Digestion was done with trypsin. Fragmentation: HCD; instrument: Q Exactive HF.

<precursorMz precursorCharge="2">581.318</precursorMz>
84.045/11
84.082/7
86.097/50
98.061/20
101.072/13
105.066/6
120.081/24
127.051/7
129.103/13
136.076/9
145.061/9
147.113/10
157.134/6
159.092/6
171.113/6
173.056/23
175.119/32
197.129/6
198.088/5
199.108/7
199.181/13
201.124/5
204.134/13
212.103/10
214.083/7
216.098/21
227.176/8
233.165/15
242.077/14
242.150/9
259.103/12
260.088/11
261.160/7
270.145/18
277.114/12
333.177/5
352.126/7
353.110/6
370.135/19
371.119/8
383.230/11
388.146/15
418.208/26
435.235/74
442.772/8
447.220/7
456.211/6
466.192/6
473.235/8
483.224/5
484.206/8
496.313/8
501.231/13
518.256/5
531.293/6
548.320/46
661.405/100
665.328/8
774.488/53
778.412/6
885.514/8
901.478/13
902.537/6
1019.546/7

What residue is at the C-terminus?
R = arginine.

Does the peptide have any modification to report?
Yes, namely deamidation on N1.

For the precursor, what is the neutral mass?
In daltons, 1160.621, from (m/z − 1.00728) × 2.

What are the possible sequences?
N(deam)GSQIIIPYR
Reliability: 98%

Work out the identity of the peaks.
84.045 → imm Q-NH3
86.097 → imm L/I
101.072 → imm Q
136.076 → imm Y
145.061 → a2
173.056 → b2
175.119 → y1
198.088 → int. SQ-H2O
199.181 → int. II-CO
216.098 → int. SQ
227.176 → int. II
242.077 → b3-H2O
242.150 → int. QI
260.088 → b3
370.135 → b4-H2O
371.119 → b4-NH3
388.146 → b4
418.208 → y3-NH3
435.235 → y3
473.235 → a5
483.224 → b5-H2O
484.206 → b5-NH3
501.231 → b5
531.293 → y4-NH3
548.320 → y4
661.405 → y5
774.488 → y6
885.514 → y7-NH3